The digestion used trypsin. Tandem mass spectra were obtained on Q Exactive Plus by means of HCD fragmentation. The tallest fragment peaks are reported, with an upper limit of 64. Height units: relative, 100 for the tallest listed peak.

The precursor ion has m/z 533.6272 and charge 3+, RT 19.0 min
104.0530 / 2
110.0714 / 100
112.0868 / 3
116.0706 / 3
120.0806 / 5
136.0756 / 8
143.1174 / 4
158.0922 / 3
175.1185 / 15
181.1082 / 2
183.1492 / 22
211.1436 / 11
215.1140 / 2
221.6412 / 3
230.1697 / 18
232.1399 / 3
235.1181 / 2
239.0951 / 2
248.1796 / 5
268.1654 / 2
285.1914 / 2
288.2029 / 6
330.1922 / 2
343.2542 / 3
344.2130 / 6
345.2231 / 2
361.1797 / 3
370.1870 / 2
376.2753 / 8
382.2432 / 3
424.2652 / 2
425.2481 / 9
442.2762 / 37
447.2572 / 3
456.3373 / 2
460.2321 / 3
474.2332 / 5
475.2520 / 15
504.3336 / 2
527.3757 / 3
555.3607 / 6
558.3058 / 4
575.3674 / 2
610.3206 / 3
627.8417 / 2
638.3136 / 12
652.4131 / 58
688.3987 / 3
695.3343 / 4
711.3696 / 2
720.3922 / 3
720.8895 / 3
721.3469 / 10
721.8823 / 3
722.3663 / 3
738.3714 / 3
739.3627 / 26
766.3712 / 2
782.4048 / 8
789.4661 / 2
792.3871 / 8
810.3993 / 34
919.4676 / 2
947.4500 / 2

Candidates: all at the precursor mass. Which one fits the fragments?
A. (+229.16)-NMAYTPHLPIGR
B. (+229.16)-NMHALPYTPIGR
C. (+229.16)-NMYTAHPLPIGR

(C)
Matched b and y ions stand at 10 for A, 7 for B and 15 for C.

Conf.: high, 99%
Fragment annotation: 104.0530 immonium M | 110.0714 immonium H | 112.0868 immonium R-NH3 | 136.0756 immonium Y | 158.0922 y(1)-NH3 | 175.1185 y(1) | 183.1492 internal-PL-CO | 211.1436 internal-PL | 215.1140 y(2)-NH3 | 221.6412 y(4)(2+) | 230.1697 whole tag | 232.1399 y(2) | 235.1181 internal-HP | 268.1654 internal-PIG | 344.2130 b(1) | 345.2231 y(3) | 424.2652 y(4)-H2O | 425.2481 y(4)-NH3 | 442.2762 y(4) | 447.2572 a(2) | 474.2332 b(6)(2+) | 475.2520 b(2) | 555.3607 y(5) | 610.3206 a(3) | 638.3136 b(3) | 652.4131 y(6) | 711.3696 a(4) | 721.3469 b(4)-H2O | 739.3627 b(4) | 782.4048 a(5) | 789.4661 y(7) | 792.3871 b(5)-H2O | 810.3993 b(5) | 919.4676 a(6) | 947.4500 b(6)